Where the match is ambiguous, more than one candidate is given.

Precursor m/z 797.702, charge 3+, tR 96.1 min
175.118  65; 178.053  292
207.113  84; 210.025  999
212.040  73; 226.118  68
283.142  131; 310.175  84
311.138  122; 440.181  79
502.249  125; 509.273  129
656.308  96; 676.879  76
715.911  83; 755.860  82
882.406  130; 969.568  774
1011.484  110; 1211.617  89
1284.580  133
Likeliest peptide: YAGSFGAIDPQTGDGGQLM[Oxidation]GAAYK, 90%
Mods: oxidation on M19
Chemical formula: C104H155N27O36S
Theoretical neutral mass: 2390.0849 Da
Bonds covered: 6 of 23
Organism: Pseudomonas aeruginosa
Measured neutral mass: 2390.084 Da
Residues whose order the peaks leave open: Y1-D9, P10-Q11, T12-D14, G15-L18, G20-A22, Y23-K24
Marked peaks: 207.113 = a2, 310.175 = y2, 509.273 = y5, 656.308 = y6, 882.406 = b9, 1011.484 = y10, 1284.580 = y13

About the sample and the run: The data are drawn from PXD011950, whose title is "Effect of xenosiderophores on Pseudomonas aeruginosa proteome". organism=Pseudomonas aeruginosa PAO1. The sample: strain: PAO1; material: cell lysate; medium: iron-starvation medium. Proteins were subjected to digestion with trypsin. MS/MS acquired on Q Exactive.